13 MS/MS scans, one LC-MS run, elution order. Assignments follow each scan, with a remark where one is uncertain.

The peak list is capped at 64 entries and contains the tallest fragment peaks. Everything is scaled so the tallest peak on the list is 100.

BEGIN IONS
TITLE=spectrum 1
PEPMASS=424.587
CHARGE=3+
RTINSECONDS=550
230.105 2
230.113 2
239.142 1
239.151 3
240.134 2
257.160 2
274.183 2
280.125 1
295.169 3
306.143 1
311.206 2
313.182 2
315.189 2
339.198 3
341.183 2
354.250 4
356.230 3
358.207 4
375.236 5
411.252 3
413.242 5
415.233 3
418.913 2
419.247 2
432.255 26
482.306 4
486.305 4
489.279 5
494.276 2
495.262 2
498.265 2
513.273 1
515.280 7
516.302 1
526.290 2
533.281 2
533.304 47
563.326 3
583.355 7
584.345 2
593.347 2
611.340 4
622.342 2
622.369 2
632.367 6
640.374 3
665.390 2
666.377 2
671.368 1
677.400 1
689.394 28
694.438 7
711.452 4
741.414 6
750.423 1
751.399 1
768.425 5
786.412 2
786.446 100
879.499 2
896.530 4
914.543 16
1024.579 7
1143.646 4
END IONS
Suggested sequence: KTQKPGVTGTVR - almost certain
Formula: C54H98N18O17; Calculated monoisotopic mass: 1270.7357 Da; Share of listed intensity explained: 73%; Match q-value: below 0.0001
What each peak is:
- 230.11: internal TQ
- 257.16: y2-NH3
- 274.18: y2
- 341.18: b3-NH3
- 358.21: b3
- 375.24: y3
- 415.23: y4-NH3
- 418.91: parent-NH3^3
- 419.25: parent-NH3^3 13C
- 432.26: y4
- 486.31: b4
- 533.30: y5
- 563.33: y11-H2O^2
- 583.36: b5
- 622.37: b6-H2O
- 632.37: y6
- 640.37: b6
- 689.39: y7
- 768.43: y8-H2O
- 786.45: y8
- 879.50: b9-H2O
- 896.53: y9-H2O
- 914.54: y9
- 1024.58: y10-H2O
- 1143.65: y11

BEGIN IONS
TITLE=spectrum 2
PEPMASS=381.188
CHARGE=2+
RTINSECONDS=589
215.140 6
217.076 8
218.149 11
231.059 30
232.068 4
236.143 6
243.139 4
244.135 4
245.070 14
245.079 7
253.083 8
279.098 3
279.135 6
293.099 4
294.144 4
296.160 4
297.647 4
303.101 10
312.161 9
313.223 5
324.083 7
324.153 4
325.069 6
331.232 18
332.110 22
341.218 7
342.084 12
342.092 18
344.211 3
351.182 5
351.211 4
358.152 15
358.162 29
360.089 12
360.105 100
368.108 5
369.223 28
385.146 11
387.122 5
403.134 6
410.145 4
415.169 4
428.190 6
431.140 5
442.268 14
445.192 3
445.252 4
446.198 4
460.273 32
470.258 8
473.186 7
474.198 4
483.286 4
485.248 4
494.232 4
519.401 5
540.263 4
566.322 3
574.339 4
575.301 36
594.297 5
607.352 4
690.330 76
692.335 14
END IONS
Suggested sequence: ADDELAK - almost certain
Formula: C31H52N8O14; Calculated monoisotopic mass: 760.3603 Da; Share of listed intensity explained: 48%; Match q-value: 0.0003
What each peak is:
- 218.15: y2
- 313.22: y3-H2O
- 331.23: y3
- 342.09: internal DDE-H2O
- 358.16: internal DEL
- 360.11: internal DDE
- 431.14: b4
- 442.27: y4-H2O
- 460.27: y4
- 473.19: internal DDEL
- 575.30: y5
- 690.33: y6

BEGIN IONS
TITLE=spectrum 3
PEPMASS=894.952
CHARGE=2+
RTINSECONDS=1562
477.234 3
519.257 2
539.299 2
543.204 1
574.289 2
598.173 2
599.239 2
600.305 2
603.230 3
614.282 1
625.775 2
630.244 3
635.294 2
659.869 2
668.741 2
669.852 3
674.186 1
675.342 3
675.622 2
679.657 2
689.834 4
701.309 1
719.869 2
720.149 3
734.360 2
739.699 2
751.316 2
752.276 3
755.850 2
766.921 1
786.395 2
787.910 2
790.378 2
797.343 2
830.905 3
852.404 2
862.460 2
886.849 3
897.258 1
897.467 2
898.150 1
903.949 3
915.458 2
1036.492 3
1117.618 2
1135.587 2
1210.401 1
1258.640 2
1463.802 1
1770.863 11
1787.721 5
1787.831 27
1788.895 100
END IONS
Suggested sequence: VDINDDGVVKVSASDGAK - highly likely
Formula: C74H125N21O30; Calculated monoisotopic mass: 1787.8901 Da; Share of listed intensity explained: 47%; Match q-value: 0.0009
What each peak is:
- 477.23: y5
- 519.26: b10-H2O^2
- 635.29: y7
- 734.36: y8
- 786.40: b16^2
- 787.91: y16^2
- 862.46: y9
- 1117.62: y12
- 1788.90: parent

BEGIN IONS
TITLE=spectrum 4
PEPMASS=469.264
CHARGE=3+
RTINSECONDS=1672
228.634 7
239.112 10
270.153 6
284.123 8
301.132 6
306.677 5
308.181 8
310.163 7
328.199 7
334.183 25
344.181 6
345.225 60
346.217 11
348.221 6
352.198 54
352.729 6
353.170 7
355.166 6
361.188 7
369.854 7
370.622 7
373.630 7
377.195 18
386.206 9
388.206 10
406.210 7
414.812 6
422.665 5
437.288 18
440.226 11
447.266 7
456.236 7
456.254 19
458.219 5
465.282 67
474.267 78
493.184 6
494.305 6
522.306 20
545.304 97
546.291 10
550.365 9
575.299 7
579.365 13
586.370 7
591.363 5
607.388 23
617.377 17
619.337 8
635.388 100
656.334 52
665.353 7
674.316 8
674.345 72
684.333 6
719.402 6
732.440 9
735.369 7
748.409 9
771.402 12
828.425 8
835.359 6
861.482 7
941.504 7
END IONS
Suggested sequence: ITHIIGPEAEGLR - almost certain
Formula: C62H104N18O19; Calculated monoisotopic mass: 1404.7725 Da; Share of listed intensity explained: 70%; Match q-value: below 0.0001
What each peak is:
- 228.63: y4-H2O^2
- 239.11: internal TH
- 284.12: internal GPE
- 328.20: y3-NH3
- 345.23: y3
- 352.20: b3
- 377.20: y7-H2O^2
- 386.21: y7^2
- 437.29: a4
- 456.25: y4-H2O
- 465.28: b4
- 474.27: y4
- 545.30: y5
- 607.39: a6
- 617.38: b6-H2O
- 635.39: b6
- 656.33: y6-H2O
- 674.35: y6
- 732.44: b7
- 771.40: y7
- 828.43: y8
- 861.48: b8
- 941.50: y9

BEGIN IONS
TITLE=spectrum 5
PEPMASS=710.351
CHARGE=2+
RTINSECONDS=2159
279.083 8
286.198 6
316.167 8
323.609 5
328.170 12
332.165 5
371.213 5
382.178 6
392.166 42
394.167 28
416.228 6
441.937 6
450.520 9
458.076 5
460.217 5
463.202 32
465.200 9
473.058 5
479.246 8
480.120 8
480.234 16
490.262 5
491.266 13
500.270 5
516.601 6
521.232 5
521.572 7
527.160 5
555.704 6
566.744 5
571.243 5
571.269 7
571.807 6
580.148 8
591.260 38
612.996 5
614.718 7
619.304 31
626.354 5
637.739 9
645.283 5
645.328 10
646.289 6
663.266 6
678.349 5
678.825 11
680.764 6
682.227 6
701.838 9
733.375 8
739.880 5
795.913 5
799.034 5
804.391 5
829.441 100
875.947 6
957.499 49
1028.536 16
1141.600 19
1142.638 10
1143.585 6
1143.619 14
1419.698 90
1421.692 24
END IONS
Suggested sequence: M[Oxidation]MIAQPLEVTDR - more likely than not or MM[Oxidation]IAQPLEVTDR - less likely
What each peak is for the leading candidate:
- 279.08: b2
- 316.17: internal MIA
- 328.17: b3-CH4SO
- 392.17: b3
- 463.20: b4
- 479.25: y8^2
- 490.26: y4
- 591.26: b5
- 619.30: y5
- 678.35: parent-CH4SO^2
- 701.84: parent-NH3^2
- 829.44: y7
- 957.50: y8
- 1028.54: y9
- 1419.70: parent

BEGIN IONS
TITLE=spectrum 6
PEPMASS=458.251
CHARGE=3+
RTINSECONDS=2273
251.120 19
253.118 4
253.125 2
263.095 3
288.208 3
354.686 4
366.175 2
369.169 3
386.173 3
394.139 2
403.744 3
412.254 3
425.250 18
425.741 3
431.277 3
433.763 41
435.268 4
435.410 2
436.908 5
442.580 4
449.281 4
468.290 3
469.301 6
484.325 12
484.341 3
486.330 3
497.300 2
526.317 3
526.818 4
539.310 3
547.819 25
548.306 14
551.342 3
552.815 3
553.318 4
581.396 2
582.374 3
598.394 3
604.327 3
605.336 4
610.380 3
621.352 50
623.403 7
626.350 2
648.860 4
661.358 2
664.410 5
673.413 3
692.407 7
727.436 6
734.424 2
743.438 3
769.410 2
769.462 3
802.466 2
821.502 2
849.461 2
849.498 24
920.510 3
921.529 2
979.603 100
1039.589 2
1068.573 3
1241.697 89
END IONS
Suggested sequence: MFDLPERPVLR - almost certain
Formula: C62H101N17O16S; Calculated monoisotopic mass: 1371.7333 Da; Share of listed intensity explained: 70%; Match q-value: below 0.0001
What each peak is:
- 251.12: a2
- 394.14: b3
- 425.25: y7-NH3^2
- 433.76: y7^2
- 484.33: y4
- 539.31: y9-NH3^2
- 547.82: y9^2
- 621.35: y10^2
- 623.40: y5-NH3
- 692.41: internal PERPVL
- 769.46: y6
- 849.50: y7-NH3
- 979.60: y8
- 1241.70: y10

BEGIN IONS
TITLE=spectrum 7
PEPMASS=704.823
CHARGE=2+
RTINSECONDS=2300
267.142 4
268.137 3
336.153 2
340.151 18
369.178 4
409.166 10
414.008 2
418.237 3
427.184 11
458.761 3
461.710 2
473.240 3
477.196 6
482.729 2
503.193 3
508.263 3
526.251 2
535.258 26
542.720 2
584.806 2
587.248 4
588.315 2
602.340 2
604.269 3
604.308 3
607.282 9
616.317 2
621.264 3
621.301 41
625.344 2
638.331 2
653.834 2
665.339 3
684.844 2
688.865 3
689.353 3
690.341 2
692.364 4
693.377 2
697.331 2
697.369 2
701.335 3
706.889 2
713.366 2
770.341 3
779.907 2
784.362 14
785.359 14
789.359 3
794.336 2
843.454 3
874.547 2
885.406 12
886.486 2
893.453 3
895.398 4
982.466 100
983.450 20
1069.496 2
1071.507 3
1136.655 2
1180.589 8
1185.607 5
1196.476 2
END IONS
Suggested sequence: [Gln->pyro-Glu]-QEVSPTYDSLMR - highly likely
Formula: C60H93N15O22S; Calculated monoisotopic mass: 1407.6340 Da; Share of listed intensity explained: 64%; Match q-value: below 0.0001
What each peak is:
- 340.15: b3
- 409.17: b4-H2O
- 427.18: b4
- 477.20: internal PTYD
- 482.73: y8-H2O^2
- 526.25: y9-H2O^2
- 535.26: y9^2
- 604.27: y5-NH3
- 607.28: b6-H2O
- 621.30: y5
- 770.34: b7-H2O
- 784.36: y6
- 785.36: y6 13C
- 885.41: y7
- 982.47: y8
- 1069.50: y9

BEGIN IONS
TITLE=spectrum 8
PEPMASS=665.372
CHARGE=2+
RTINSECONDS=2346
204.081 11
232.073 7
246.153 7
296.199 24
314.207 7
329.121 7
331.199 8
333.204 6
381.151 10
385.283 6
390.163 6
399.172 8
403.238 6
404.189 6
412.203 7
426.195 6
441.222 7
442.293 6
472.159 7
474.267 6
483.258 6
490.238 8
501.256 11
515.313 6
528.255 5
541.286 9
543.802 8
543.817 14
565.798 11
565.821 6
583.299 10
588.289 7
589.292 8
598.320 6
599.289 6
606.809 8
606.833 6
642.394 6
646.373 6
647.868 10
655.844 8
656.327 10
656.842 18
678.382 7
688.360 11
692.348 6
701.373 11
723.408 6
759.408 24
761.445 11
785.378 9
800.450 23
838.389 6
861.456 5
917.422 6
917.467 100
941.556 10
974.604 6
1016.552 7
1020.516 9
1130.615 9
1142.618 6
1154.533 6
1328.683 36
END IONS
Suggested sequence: VTLVGTADVLDAR - almost certain
Formula: C57H100N16O20; Calculated monoisotopic mass: 1328.7300 Da; Share of listed intensity explained: 30%; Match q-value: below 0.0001
What each peak is:
- 246.15: y2
- 296.20: b3-H2O
- 314.21: b3
- 474.27: y4
- 606.83: y12-H2O^2
- 642.39: b7
- 688.36: y6
- 759.41: y7
- 917.47: y9
- 1016.55: y10
Looks chimeric with: WGGGGIVLFEHR, charge 2, m/z 664.35; its peaks: y3 441.22, b6 528.26, y4 588.29, y5 701.37

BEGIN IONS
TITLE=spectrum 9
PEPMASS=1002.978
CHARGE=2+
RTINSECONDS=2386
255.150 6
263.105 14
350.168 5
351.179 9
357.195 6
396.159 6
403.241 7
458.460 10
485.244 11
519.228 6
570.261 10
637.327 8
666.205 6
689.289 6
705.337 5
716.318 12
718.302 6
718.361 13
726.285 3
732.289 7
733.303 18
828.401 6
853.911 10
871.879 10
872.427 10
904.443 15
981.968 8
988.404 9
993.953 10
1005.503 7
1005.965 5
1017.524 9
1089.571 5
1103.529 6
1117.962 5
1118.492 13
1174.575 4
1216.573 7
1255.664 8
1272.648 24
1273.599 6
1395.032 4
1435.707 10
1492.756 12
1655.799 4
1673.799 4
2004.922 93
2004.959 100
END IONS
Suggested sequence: YVSYGYPSAIDAEVSEVR - highly likely
Formula: C90H133N21O31; Calculated monoisotopic mass: 2003.9476 Da; Share of listed intensity explained: 37%; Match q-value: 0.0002
What each peak is:
- 350.17: b3
- 570.26: b5
- 718.36: y6
- 828.40: y15^2
- 904.44: y8
- 1017.52: y9
- 1216.57: b11
- 1272.65: y12
- 1435.71: y13
- 1492.76: y14
- 1655.80: y15
- 2004.96: parent

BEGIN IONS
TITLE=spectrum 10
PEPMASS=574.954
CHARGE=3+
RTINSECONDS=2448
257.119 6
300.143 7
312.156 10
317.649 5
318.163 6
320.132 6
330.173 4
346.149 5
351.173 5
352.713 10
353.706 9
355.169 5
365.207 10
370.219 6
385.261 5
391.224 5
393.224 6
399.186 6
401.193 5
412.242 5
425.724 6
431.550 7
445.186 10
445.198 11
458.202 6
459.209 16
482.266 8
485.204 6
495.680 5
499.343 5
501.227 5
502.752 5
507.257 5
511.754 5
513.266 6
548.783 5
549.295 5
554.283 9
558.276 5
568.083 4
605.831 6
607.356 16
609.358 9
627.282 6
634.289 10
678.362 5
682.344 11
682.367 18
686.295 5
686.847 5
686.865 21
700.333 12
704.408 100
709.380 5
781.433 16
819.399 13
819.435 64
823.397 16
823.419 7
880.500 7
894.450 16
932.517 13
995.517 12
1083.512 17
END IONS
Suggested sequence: TIEDIEQAGGGWTFAK - highly likely or GEYYLTDVVGLAHER via the M+1 peak - less likely
Formula: C77H115N19O26; Calculated monoisotopic mass: 1721.8261 Da; Share of listed intensity explained: 10%; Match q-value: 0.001
What each peak is for the leading candidate:
- 318.16: y5-NH3^2
- 459.21: b4
- 502.75: y10-H2O^2
- 511.75: y10^2
- 554.28: b5-H2O
- 709.38: y6
- 823.42: y8
- 894.45: y9

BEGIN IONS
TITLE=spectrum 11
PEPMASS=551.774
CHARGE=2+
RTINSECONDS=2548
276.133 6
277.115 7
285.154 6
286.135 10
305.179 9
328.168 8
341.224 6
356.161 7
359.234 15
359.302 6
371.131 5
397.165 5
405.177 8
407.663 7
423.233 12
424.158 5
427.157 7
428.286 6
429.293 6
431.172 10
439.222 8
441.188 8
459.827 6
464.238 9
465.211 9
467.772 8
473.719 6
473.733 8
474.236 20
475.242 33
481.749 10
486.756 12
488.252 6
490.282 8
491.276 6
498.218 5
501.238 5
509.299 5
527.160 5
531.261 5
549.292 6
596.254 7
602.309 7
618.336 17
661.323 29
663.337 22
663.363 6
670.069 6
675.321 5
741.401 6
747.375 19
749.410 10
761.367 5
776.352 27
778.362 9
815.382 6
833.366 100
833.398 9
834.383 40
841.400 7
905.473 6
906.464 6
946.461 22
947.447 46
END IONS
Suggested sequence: [Gln->pyro-Glu]-QPFEQMALR - highly likely
Formula: C49H75N13O14S; Calculated monoisotopic mass: 1101.5277 Da; Share of listed intensity explained: 11%; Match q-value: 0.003
What each peak is:
- 328.17: a3
- 356.16: b3
- 359.23: y3
- 439.22: y7-NH3^2
- 490.28: y4
- 618.34: y5
- 747.38: y6

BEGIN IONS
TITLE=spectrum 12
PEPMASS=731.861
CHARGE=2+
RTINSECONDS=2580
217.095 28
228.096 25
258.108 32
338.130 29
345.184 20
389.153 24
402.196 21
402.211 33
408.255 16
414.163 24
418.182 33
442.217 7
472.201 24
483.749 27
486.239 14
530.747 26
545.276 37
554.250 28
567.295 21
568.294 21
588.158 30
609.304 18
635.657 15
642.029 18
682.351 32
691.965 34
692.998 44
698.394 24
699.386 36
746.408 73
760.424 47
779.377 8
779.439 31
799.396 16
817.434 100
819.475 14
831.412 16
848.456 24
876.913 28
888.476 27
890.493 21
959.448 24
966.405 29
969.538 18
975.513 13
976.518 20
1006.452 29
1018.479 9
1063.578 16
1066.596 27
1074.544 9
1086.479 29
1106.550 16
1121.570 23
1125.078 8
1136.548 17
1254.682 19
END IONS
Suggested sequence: GVAEMSAALESELR - highly likely
Formula: C60H103N17O23S; Calculated monoisotopic mass: 1461.7133 Da; Share of listed intensity explained: 19%; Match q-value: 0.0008
What each peak is:
- 609.30: y11-H2O^2
- 746.41: y6
- 817.43: y7
- 888.48: y8
- 959.45: b10
- 975.51: y9
- 1106.55: y10

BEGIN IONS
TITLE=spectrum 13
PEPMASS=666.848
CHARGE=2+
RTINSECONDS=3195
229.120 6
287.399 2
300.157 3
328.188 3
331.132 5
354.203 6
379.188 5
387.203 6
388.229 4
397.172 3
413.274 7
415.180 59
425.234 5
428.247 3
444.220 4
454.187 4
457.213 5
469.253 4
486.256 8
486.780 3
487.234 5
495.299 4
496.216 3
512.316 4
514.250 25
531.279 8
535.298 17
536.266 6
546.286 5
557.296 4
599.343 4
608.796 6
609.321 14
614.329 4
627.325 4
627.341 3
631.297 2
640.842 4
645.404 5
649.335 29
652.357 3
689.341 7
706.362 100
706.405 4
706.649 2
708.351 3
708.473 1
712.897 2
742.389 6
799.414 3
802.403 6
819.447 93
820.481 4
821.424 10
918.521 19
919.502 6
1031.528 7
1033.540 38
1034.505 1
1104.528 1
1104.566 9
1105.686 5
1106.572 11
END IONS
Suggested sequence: DLADVLGNFVNR - almost certain
Formula: C58H93N17O19; Calculated monoisotopic mass: 1331.6834 Da; Share of listed intensity explained: 69%; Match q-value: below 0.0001
What each peak is:
- 229.12: b2
- 300.16: b3
- 328.19: internal DVL
- 388.23: y3
- 397.17: b4-H2O
- 415.18: b4
- 486.26: a5
- 514.25: b5
- 535.30: y4
- 599.34: a6
- 609.32: b6-H2O
- 627.34: b6
- 649.34: y5
- 689.34: y6-NH3
- 706.36: y6
- 819.45: y7
- 918.52: y8
- 1033.54: y9
- 1104.57: y10

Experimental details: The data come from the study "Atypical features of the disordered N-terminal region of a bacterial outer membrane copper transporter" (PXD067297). Species: Caulobacter vibrioides NA1000. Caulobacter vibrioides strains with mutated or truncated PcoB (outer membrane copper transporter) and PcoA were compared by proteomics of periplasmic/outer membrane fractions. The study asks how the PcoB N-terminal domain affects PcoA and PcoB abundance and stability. Sample conditions: strain: NA1000; medium: PYE. The peptides come from proteins digested with trypsin. Acquisition was done on timsTOF Pro.